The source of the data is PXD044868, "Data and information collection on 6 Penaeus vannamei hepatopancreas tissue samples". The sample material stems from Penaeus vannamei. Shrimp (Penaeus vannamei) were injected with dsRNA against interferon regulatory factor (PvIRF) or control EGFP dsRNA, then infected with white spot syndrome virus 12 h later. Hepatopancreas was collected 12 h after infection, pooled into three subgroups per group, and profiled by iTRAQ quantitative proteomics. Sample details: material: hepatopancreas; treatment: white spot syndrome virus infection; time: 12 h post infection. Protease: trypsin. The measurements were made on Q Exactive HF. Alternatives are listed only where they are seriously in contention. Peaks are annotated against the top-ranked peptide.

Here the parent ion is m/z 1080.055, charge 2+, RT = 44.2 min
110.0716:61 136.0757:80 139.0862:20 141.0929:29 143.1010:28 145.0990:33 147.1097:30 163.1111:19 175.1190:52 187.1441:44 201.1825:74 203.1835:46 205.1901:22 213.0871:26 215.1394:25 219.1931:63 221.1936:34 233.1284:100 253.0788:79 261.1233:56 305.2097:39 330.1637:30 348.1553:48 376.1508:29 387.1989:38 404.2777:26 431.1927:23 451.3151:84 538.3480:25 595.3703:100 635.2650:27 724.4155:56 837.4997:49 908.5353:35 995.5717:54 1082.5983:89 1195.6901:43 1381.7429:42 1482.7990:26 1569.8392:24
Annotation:
136.08: immonium Y
187.14: a2
213.09: internal-DP
215.14: b2
233.13: internal-PY-CO
261.12: internal-PY
330.16: b3
348.16: internal-PYS
376.15: internal-DPY
451.32: y1
538.35: y2
595.37: y3
635.27: internal-PYSTGE
724.42: y4
837.50: y5
908.54: y6
995.57: y7
1082.60: y8
1195.69: y9
1381.74: y11
1482.80: y12
1569.84: y13
Proposed sequence: TLDPYSTGELSSALEGSK(+304.21)
Match confidence: near certain
Monoisotopic mass: 2158.0948 Da; Intensity explained: 60%; Species: Penaeus vannamei; Measured neutral mass: 2158.095 Da; Order not shown by the fragments: T1-L2, P4-Y5, G8-E9